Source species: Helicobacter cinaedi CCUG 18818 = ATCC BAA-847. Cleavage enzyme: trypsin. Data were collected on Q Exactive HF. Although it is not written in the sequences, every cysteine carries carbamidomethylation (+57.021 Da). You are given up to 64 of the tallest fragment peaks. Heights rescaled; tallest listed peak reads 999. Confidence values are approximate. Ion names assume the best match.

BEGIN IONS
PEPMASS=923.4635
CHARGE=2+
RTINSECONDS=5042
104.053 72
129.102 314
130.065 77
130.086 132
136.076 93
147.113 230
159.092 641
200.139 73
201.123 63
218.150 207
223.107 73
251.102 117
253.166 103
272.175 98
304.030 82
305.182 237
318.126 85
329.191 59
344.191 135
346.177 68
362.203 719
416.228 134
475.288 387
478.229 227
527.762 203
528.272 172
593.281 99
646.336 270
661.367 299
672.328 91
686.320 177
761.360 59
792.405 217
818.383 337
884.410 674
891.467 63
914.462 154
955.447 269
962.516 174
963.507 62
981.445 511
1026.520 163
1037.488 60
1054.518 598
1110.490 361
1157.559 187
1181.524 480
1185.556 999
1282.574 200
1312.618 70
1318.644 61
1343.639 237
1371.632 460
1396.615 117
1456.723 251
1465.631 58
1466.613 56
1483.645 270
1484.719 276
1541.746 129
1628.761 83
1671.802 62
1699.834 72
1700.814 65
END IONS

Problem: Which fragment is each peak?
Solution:
y1: 147.11
y2: 218.15
y3: 305.18
y4: 362.20
y5: 475.29
y6: 661.37
y7: 792.41
y8: 891.47
y9: 962.52
y13: 1318.64
b4: 528.27
b6: 672.33
b8: 884.41
b9: 955.45
b9(2+): 478.23
b10: 1054.52
b10(2+): 527.76
b11: 1185.56
b11(2+): 593.28
b12: 1371.63
b12(2+): 686.32
b13: 1484.72
b14: 1541.75
b15: 1628.76
y1-18: 129.10
y1-17: 130.09
y2-18: 200.14
y2-17: 201.12
y4-18: 344.19
y11-17: 1157.56
b2-17: 253.17
b10-17: 1037.49
a10: 1026.52
a12: 1343.64
a13: 1456.72
p-18(2+): 914.46
int(MW): 318.13
imm. M: 104.05
imm. W: 159.09

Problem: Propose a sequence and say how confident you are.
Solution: IREESGPDAVMWIGSAK [firm]
Probable co-eluting peptide: YSISNTAEYGDMVSGPR, 2+, precursor 923.92. Ions: b2 251.10, y3 329.19, y4 416.23, y6 646.34, y7 761.36, y8 818.38, y9 981.45, y10 1110.49, y11 1181.52, y12 1282.57, y13 1396.62, y14 1483.65